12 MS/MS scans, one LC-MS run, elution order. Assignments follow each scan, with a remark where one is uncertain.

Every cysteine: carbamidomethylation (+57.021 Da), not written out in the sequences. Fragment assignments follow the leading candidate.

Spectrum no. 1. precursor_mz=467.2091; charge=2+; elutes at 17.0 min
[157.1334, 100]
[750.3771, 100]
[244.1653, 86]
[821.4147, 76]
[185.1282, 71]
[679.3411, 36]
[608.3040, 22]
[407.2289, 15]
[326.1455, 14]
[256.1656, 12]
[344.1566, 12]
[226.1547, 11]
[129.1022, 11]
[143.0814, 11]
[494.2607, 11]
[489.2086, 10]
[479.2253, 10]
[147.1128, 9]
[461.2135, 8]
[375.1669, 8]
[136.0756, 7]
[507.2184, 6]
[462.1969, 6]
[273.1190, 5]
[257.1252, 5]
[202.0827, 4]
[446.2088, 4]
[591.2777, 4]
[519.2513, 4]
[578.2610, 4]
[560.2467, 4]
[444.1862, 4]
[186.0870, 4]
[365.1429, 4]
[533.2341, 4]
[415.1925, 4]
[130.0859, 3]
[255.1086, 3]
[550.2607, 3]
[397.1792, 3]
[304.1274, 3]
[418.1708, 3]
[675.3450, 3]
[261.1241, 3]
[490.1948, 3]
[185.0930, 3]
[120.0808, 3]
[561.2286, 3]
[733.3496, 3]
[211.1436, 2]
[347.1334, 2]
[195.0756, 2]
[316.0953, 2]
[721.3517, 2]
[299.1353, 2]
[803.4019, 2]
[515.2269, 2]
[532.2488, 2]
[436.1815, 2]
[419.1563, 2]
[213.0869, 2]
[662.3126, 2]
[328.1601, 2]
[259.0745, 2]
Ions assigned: none
Rank 1: unidentified

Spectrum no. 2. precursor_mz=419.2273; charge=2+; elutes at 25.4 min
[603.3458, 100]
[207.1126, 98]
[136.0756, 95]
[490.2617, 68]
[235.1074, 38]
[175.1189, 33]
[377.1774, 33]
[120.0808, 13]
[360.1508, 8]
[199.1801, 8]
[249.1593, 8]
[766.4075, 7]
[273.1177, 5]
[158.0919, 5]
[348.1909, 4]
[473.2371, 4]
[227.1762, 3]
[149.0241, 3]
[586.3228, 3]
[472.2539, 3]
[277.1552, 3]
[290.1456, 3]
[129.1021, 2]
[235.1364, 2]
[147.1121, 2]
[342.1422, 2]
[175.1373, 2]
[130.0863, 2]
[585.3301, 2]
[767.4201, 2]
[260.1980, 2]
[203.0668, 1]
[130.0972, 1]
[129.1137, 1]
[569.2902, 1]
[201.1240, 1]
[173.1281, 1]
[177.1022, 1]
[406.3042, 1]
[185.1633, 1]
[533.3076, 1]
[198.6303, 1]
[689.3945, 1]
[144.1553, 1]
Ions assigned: 129.1137 (imm(R)), 136.0756 (imm(Y)), 158.0919 (y1-NH3), 173.1281 (internal LS-CO), 175.1189 (y1), 199.1801 (internal LL-CO), 201.1240 (internal LS), 203.0668 (internal SD), 207.1126 (a2), 227.1762 (internal LL), 235.1074 (b2), 249.1593 (internal YL-CO), 273.1177 (y2-NH3), 277.1552 (internal YL), 290.1456 (y2), 348.1909 (b3), 360.1508 (y3-NH3), 377.1774 (y3), 472.2539 (y4-H2O), 473.2371 (y4-NH3), 490.2617 (y4), 585.3301 (y5-H2O), 586.3228 (y5-NH3), 603.3458 (y5), 766.4075 (y6)
Rank 1: AYLLSDR (98%)
Mods: none; Explained intensity: 92%

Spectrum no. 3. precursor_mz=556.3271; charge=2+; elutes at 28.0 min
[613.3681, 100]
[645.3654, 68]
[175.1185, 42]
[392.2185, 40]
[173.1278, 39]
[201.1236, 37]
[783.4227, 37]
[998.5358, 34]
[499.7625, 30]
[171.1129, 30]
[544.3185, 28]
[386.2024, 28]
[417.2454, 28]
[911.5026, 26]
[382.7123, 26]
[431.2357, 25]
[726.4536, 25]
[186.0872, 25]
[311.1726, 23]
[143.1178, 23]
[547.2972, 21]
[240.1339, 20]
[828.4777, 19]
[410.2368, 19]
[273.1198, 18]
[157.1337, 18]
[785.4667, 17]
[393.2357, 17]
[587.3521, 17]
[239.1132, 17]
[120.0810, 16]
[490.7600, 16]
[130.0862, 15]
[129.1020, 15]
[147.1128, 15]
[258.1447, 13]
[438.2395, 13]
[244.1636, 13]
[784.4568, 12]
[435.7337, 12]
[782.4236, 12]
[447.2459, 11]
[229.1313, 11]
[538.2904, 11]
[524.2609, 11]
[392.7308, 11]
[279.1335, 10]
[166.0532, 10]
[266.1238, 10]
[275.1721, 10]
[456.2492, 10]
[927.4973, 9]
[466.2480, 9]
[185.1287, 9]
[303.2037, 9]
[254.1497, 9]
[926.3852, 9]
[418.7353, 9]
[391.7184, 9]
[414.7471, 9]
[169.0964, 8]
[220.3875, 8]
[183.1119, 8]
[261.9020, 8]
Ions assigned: 129.1020 (y1-H2O), 130.0862 (y1-NH3), 147.1128 (y1), 173.1278 (a2), 183.1119 (b2-H2O), 201.1236 (b2), 240.1339 (b3-H2O), 258.1447 (b3), 273.1198 (internal SGQ), 303.2037 (y3), 311.1726 (internal PVN), 386.2024 (b4), 410.2368 (internal PVNV), 417.2454 (y4), 613.3681 (y6), 726.4536 (y7)
Rank 1: LSGQIPVNVGK (95%)
Mods: none; Explained intensity: 33%

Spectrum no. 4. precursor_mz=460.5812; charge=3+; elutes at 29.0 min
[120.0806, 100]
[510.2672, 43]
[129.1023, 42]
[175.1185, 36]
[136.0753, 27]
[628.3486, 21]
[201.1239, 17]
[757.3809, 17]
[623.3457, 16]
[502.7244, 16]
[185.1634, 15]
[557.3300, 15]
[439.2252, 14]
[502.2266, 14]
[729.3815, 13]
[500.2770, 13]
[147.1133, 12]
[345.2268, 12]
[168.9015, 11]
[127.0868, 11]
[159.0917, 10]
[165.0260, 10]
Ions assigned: 136.0753 (imm(Y)), 175.1185 (y1), 439.2252 (y3), 500.2770 (b4), 510.2672 (y4), 623.3457 (y5), 628.3486 (b5), 729.3815 (a6), 757.3809 (b6)
Rank 1: TRLEQEIATYR (98%)
Mods: none; Explained intensity: 41%

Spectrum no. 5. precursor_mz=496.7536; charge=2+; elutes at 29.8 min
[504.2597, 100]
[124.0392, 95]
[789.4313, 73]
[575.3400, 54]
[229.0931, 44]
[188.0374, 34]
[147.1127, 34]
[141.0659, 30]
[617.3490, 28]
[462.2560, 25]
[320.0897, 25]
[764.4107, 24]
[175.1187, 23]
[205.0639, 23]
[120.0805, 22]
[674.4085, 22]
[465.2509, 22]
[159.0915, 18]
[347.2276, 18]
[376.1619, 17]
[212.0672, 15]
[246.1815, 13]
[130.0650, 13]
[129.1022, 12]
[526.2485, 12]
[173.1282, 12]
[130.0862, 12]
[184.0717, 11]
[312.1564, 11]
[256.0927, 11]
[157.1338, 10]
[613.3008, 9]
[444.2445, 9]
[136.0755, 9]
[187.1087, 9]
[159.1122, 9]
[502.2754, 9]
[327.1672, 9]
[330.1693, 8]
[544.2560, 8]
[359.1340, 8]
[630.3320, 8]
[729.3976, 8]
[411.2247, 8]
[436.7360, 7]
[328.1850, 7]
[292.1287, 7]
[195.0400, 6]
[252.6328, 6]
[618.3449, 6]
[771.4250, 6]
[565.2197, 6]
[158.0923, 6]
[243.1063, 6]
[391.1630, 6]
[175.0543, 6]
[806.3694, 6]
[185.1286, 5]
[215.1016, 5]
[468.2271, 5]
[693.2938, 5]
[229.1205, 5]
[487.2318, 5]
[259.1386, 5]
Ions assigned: 120.0805 (imm(F)), 158.0923 (y1-NH3), 175.1187 (y1), 212.0672 (b2-NH3), 229.0931 (b2), 252.6328 (y4++), 259.1386 (y2-NH3), 359.1340 (b3-NH3), 376.1619 (b3), 487.2318 (y4-NH3), 504.2597 (y4), 617.3490 (y5), 764.4107 (y6)
Rank 1: NNFIPMTR (65%) or something else (35%)
Probably mixed in: GM[Oxidation]DVIDTVK, charge 2, m/z 497.25; its peaks: 147.1127 (y1), 205.0639 (b2), 246.1815 (y2), 320.0897 (b3), 347.2276 (y3), 462.2560 (y4), 575.3400 (y5), 674.4085 (y6), 789.4313 (y7)

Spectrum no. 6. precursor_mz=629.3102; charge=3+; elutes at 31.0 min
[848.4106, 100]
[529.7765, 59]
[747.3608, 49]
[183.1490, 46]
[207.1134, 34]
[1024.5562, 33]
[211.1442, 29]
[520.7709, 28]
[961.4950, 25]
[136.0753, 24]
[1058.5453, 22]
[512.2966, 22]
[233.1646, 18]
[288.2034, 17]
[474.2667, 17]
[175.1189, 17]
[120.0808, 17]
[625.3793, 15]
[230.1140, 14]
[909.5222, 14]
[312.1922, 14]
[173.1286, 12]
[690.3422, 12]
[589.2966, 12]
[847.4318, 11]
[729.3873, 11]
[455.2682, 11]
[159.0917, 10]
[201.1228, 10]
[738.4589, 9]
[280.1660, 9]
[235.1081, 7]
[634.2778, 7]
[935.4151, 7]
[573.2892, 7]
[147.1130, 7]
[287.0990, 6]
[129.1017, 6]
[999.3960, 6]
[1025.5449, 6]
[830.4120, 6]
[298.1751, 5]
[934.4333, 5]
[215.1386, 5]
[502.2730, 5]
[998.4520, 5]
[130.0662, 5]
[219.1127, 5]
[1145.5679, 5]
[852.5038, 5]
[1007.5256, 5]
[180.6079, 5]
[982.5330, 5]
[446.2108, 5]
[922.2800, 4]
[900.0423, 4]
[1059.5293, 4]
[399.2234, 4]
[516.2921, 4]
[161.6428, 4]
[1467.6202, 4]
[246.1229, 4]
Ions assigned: none
Rank 1: unknown

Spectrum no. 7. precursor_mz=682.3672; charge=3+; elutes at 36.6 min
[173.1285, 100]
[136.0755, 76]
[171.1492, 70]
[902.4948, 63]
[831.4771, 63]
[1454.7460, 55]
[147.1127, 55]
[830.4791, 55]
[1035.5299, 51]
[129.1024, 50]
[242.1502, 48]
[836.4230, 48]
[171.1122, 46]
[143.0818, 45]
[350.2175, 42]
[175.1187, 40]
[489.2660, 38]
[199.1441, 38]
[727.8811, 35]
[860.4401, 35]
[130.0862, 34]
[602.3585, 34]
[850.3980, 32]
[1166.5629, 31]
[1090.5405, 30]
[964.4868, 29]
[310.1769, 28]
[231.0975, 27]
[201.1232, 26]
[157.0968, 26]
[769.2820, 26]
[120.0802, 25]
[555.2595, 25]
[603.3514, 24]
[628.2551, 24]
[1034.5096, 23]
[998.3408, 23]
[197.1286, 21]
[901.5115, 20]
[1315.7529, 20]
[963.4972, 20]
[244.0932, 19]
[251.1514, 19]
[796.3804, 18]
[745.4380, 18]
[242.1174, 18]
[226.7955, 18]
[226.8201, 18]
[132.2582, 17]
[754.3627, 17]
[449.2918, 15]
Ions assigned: 129.1024 (y1-H2O), 130.0862 (y1-NH3), 143.0818 (b2), 147.1127 (y1), 242.1502 (b3), 350.2175 (internal VLH), 449.2918 (internal VVLH), 489.2660 (y4), 602.3585 (y5), 727.8811 (y13++), 745.4380 (b8), 860.4401 (y7), 902.4948 (y16++), 1090.5405 (y9), 1454.7460 (y13)
Rank 1: AAVVLHPGPITEEEINEVK (99%)
Mods: none; Explained intensity: 34%

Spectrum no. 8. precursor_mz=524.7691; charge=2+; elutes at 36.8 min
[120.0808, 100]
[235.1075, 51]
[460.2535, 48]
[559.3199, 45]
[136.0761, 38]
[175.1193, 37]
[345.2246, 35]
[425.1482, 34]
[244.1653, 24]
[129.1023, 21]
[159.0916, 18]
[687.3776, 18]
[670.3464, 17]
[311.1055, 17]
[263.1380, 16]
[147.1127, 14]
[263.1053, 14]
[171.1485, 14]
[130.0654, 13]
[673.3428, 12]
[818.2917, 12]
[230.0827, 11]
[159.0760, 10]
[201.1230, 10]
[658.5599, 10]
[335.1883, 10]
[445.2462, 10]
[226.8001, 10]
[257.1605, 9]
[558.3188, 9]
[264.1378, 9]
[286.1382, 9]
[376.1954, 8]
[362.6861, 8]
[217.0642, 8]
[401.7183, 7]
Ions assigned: 120.0808 (imm(F)), 129.1023 (y1-H2O), 147.1127 (y1), 235.1075 (a2), 244.1653 (y2), 263.1053 (b2), 445.2462 (y4), 558.3188 (y5), 673.3428 (y6)
Rank 1: DFLDISNPK (90%)
Mods: none; Explained intensity: 35%

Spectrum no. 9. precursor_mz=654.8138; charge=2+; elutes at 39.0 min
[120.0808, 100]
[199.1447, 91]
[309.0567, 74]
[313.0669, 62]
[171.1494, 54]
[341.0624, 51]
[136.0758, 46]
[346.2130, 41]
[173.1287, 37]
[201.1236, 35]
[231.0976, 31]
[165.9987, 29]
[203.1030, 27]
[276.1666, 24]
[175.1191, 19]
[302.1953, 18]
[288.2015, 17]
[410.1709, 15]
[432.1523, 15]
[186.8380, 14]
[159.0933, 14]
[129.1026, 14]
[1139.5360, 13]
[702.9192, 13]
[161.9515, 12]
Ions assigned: none
Rank 1: unidentified

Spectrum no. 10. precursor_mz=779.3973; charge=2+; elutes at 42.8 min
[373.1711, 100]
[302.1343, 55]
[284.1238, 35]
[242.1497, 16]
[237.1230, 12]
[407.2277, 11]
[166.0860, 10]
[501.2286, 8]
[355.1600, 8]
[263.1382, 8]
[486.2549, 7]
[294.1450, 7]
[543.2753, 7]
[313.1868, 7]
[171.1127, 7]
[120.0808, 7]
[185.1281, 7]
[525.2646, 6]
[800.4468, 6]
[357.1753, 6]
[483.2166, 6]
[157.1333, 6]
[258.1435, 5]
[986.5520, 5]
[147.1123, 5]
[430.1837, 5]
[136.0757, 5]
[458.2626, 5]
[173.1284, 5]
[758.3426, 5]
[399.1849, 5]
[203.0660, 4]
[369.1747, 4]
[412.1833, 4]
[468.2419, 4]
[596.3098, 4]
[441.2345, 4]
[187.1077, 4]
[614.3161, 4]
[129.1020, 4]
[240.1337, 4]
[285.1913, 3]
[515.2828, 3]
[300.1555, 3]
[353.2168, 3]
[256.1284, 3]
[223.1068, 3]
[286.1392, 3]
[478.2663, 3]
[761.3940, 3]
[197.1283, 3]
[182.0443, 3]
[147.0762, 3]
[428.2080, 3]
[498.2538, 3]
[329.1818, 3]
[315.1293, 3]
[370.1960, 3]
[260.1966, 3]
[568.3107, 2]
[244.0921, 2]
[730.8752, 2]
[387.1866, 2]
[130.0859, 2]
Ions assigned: none
Rank 1: unknown

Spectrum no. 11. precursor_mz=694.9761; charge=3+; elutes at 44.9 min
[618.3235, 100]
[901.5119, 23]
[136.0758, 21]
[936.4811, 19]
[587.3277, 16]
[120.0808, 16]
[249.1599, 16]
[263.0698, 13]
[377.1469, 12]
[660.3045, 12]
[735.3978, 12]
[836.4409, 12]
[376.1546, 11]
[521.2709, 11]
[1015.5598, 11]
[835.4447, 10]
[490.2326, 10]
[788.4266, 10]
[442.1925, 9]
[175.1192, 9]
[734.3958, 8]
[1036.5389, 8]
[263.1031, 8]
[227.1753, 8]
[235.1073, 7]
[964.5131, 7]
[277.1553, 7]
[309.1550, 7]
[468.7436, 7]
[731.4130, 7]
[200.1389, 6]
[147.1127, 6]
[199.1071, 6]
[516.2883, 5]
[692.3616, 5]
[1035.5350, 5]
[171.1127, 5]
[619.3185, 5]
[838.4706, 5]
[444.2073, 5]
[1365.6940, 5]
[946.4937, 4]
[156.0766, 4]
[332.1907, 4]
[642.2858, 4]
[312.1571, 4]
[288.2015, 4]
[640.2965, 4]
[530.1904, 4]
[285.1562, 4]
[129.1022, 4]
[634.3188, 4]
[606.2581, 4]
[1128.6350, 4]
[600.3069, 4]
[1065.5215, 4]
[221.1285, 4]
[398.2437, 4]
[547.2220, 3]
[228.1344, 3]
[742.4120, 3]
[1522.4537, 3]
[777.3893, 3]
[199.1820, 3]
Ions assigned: none
Rank 1: not identified

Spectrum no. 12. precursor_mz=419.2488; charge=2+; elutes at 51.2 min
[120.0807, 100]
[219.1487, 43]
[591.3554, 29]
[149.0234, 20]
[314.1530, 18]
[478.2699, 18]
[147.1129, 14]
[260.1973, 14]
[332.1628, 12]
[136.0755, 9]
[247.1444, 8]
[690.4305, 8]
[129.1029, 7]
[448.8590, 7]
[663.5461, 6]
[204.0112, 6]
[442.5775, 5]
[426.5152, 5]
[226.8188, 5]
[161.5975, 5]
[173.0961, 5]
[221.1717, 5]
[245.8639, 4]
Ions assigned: 120.0807 (imm(F)), 129.1029 (y1-H2O), 147.1129 (y1), 219.1487 (a2), 247.1444 (b2), 260.1973 (y2), 314.1530 (internal ISM-H2O), 332.1628 (internal ISM), 478.2699 (y4), 591.3554 (y5)
Rank 1: FVISMIK (90%)
Mods: none; Explained intensity: 75%

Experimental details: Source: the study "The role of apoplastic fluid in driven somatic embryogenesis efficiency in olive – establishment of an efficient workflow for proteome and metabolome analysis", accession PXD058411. This sample is of Olea europaea subsp. europaea origin. The study develops a workflow to analyse proteins and metabolites secreted by olive embryogenic cultures into their liquid conditioned medium, to explore factors affecting somatic embryogenesis competence. Secreted proteins were concentrated by lyophilization, precipitated, and identified by LC-MS/MS, while metabolites were profiled by NMR against fresh control medium. Cleaved with trypsin. Which instrument? Orbitrap Exploris 240.